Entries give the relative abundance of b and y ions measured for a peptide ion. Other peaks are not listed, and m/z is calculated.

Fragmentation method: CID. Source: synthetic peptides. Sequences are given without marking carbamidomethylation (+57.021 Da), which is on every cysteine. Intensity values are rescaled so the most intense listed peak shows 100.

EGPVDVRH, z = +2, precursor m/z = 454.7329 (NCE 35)
156.077 40 y1
187.071 1 b2
284.124 2 b3
312.178 33 y2
313.174 5 y5^2+
361.701 100 y6^2+
377.198 2 b7^2+
383.193 9 b4
390.212 58 y7^2+
411.246 59 y3
498.219 10 b5
526.273 77 y4
597.288 3 b6
625.342 8 y5
722.394 4 y6
753.389 26 b7
779.416 1 y7

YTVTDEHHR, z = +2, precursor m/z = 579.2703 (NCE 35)
175.119 16 y1
265.118 13 b2
312.178 38 y2
347.157 6 y5^2+
397.681 12 y6^2+
423.685 3 b7^2+
447.215 100 y7^2+
449.237 44 y3
465.234 13 b4
492.215 2 b8^2+
497.739 46 y8^2+
578.279 2 y4
693.306 38 y5
709.304 6 b6
794.354 89 y6
846.363 32 b7
893.422 58 y7
983.422 22 b8
994.470 1 y8

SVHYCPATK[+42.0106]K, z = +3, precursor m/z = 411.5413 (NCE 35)
147.113 2 y1
159.113 4 y2^2+
187.108 3 b2
209.637 2 y3^2+
244.119 1 b4^2+
293.682 100 y5^2+
317.218 6 y2
324.167 86 b3
372.660 26 b6^2+
373.697 9 y6^2+
418.266 75 y3
455.229 2 y7^2+
458.703 6 b8^2+
487.230 5 b4
489.303 15 y4
523.758 11 y8^2+
543.755 4 b9^2+
573.292 2 y9^2+
586.356 43 y5
647.261 57 b5
815.350 1 b7

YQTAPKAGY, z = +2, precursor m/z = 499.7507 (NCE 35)
182.081 2 y1
292.129 56 b2
393.177 8 b3
409.214 3 b8^2+
418.219 4 y8^2+
464.214 7 b4
535.287 27 y5
606.325 19 y6
689.362 8 b6
707.372 100 y7
760.399 2 b7
817.420 2 b8

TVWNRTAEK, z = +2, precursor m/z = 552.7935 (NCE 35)
201.123 8 b2
276.155 4 y2
347.193 3 y3
387.203 1 b3
448.240 5 y4
452.735 100 y7^2+
479.741 2 b8^2+
502.270 14 y8^2+
604.341 5 y5
657.347 5 b5
718.384 17 y6
758.394 14 b6
829.432 15 b7
904.464 60 y7
958.474 30 b8

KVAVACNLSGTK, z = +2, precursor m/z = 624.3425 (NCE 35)
228.171 5 b2
248.160 1 y2
299.208 5 b3
305.182 4 y3
392.214 9 y4
398.276 11 b4
425.708 1 y8^2+
469.313 7 b5
475.242 2 y9^2+
505.298 3 y5
510.761 1 y10^2+
551.290 1 b11^2+
560.295 5 y11^2+
619.341 2 y6
629.344 1 b6
743.387 1 b7
779.372 32 y7
850.409 81 y8
856.471 6 b8
943.503 4 b9
949.477 35 y9
1000.524 3 b10
1020.514 100 y10
1101.572 8 b11
1119.583 45 y11

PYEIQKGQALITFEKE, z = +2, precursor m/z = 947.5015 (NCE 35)
276.155 8 y2
390.166 37 b3
405.198 12 y3
472.745 4 b8^2+
475.763 2 y8^2+
503.250 25 b4
508.264 2 b9^2+
552.266 21 y4
564.806 2 b10^2+
568.303 3 y10^2+
621.348 5 b11^2+
631.309 37 b5
632.351 14 y11^2+
653.314 83 y5
671.872 5 b12^2+
696.380 5 y12^2+
745.406 9 b13^2+
752.922 23 y13^2+
759.404 41 b6
766.398 38 y6
809.927 15 b14^2+
816.425 14 b7
817.443 38 y14^2+
873.975 28 b15^2+
879.482 25 y7
898.975 14 y15^2+
950.519 2 y8
1015.521 26 b9
1078.578 10 y9
1128.605 41 b10
1135.599 100 y10
1241.689 99 b11
1263.694 47 y11
1342.737 31 b12
1391.753 23 y12
1489.805 19 b13
1504.837 16 y13
1618.848 25 b14
1633.880 3 y14

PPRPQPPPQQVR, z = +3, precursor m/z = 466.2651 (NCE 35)
175.119 3 y1
176.111 1 b3^2+
195.113 2 b2
274.187 5 y2
288.666 17 b5^2+
314.182 7 y5^2+
337.193 22 b6^2+
351.214 4 b3
362.709 13 y6^2+
385.719 12 b7^2+
402.246 4 y3
411.235 55 y7^2+
434.245 10 b8^2+
448.267 14 b4
475.264 1 y8^2+
498.275 5 b9^2+
523.791 5 y9^2+
530.305 7 y4
562.304 3 b10^2+
576.325 41 b5
601.841 4 y10^2+
611.838 6 b11^2+
627.357 36 y5
650.368 100 y11^2+
673.378 3 b6
724.410 18 y6
821.463 4 y7